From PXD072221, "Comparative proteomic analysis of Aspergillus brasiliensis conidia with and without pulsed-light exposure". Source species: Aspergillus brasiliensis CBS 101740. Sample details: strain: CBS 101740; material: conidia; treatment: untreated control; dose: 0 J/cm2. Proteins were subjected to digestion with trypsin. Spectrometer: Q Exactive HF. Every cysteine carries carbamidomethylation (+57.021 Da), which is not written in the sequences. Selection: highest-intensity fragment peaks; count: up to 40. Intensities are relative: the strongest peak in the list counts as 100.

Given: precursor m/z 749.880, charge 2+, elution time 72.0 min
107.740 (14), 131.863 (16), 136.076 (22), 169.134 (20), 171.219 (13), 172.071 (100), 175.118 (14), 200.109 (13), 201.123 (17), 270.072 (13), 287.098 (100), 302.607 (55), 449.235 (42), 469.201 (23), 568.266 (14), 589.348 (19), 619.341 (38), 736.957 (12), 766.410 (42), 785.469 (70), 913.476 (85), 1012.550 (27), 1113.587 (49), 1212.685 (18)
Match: NGDVTVFFGLSGTGK
ID confidence: very strong
Runners-up: none
Elemental formula: C67H103N17O22
Calculated mass: 1497.7464 Da
Matched intensity: 66%
Cleavages seen: 8 of 14
Species: Aspergillus brasiliensis
Precursor neutral mass: 1497.745 Da
Residues the ladder does not order: N1-G2, G9-L10, S11-K15
Peak annotations: b2 (172.071), internal-VT (201.123), b3-NH3 (270.072), b3 (287.098), y5 (449.235), b5-H2O (469.201), b6-H2O (568.266), y7 (619.341), y8 (766.410), y9 (913.476), y10 (1012.550), y11 (1113.587)